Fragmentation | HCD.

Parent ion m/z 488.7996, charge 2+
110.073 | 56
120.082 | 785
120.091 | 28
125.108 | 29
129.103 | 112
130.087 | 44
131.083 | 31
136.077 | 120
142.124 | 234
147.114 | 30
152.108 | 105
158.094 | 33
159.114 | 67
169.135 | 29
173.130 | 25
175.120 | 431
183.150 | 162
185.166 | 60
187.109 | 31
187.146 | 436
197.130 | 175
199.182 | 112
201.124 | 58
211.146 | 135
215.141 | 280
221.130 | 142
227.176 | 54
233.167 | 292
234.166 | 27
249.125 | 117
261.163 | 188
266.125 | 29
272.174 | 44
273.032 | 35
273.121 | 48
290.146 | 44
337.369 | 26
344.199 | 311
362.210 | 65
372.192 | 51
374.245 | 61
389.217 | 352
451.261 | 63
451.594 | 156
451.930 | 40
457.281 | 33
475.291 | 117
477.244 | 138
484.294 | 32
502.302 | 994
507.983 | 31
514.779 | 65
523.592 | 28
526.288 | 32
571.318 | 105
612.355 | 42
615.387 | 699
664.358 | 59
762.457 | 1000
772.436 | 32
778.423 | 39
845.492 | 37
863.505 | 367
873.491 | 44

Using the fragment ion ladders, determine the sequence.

Charge 2+ and m/z 488.7996 put the neutral mass of the precursor at 975.585 Da.

Starting from water plus a proton (19.018), the y series reads from the C-terminus:
y1 175.120: +156.102 = R
y2 290.146: +115.026 = D
y3 389.217: +99.071 = V
y4 502.302: +113.085 = L/I
y5 615.387: +113.085 = L/I
y6 762.457: +147.070 = F
y7 863.505: +101.048 = T
Interval from the last y ion to the full peptide (MH+): 113.09 = L/I

Reading the b ions from the N-terminus, with a proton (1.007) as the start:
b2 215.141: +214.134 = a gap consistent with L/I + T
b3 362.210: +147.069 = F
b4 475.291: +113.081 = L/I

Calculated mass 975.575 Da; matched peptide LTFLLVDR. Note that the steps do not separate L from I.

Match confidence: 99%
Peak identities:
m/z 175.120: y1
m/z 290.146: y2
m/z 389.217: y3
m/z 502.302: y4
m/z 615.387: y5
m/z 762.457: y6
m/z 863.505: y7
m/z 215.141: b2
m/z 362.210: b3
m/z 475.291: b4
m/z 158.094: y1-NH3
m/z 273.121: y2-NH3
m/z 372.192: y3-NH3
m/z 484.294: y4-H2O
m/z 845.492: y7-H2O
m/z 197.130: b2-H2O
m/z 344.199: b3-H2O
m/z 457.281: b4-H2O
m/z 187.146: a2
m/z 199.182: int LL-CO
m/z 221.130: int TF-CO
m/z 227.176: int LL
m/z 233.167: int FL-CO
m/z 249.125: int TF
m/z 261.163: int FL
m/z 374.245: int FLL
m/z 120.082: immonium F